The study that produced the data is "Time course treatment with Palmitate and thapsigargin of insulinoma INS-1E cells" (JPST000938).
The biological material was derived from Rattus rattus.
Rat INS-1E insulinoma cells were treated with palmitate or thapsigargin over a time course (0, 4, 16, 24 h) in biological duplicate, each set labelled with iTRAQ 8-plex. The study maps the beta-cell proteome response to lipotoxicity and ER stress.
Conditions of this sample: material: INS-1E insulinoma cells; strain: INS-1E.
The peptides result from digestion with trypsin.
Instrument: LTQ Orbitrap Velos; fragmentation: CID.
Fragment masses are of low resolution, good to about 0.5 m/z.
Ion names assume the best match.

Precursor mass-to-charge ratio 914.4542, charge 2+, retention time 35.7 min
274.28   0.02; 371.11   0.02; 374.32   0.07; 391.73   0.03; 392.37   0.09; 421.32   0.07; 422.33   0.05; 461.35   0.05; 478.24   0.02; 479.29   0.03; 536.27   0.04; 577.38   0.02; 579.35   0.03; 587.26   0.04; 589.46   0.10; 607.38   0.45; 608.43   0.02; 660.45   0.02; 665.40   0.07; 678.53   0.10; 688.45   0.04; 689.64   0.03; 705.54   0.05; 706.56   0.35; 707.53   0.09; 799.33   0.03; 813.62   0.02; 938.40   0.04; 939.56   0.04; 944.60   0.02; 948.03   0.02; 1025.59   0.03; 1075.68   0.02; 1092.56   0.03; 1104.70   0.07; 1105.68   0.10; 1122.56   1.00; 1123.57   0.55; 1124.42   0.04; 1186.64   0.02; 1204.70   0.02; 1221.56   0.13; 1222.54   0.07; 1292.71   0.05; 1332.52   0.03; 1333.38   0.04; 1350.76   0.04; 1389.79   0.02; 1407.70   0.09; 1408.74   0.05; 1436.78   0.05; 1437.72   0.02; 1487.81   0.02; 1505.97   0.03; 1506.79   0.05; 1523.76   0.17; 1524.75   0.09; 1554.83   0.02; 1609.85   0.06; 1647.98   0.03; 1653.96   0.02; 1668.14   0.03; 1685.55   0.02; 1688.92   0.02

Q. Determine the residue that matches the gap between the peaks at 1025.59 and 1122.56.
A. Between the peaks lies a gap of 96.97, matching proline (P), for which the residue mass is 97.05.

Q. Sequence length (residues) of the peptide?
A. Residue count: 14.

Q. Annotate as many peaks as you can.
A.
- 274.28: y2 +VR
- 421.32: y3 +F
- 536.27: y4 +D
- 665.40: y5 +E
- 938.40: y8 +GSE
- 1025.59: y9 +S
- 1122.56: y10 +P
- 1221.56: y11 +V
- 1436.78: y13 +SQ
- 392.37: b1 +[+304.2054]-S
- 479.29: b2 +S
- 607.38: b3 +Q
- 706.56: b4 +V
- 1292.71: b10
- 1407.70: b11 +D
- 1554.83: b12 +F
- 1653.96: b13 +V
- 1104.70: y10-H2O
- 1105.68: y10-NH3
- 1204.70: y11-NH3
- 461.35: b2-H2O
- 589.46: b3-H2O
- 688.45: b4-H2O
- 1389.79: b11-H2O
- 579.35: a3
- 678.53: a4
- 608.43: b3 isotope
- 707.53: b4 isotope
- 1123.57: y10 isotope
- 1222.54: y11 isotope
- 1408.74: b11 isotope
- 1437.72: y13 isotope

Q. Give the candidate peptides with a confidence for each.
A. [+304.2054]-SSQVPSGSEEDFVR (prob. 99%)

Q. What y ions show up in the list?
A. y2, y3, y4, y5, y8, y9, y10, y11 and y13.

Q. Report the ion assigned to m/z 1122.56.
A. That's y10 at m/z 1122.56, in other words the last 10 residues (PSGSEEDFVR), charge 1+.

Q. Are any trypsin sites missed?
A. No, none.

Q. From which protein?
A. Interleukin-6 receptor subunit beta (Il6st, P40190, Rattus norvegicus), residues 833 to 846.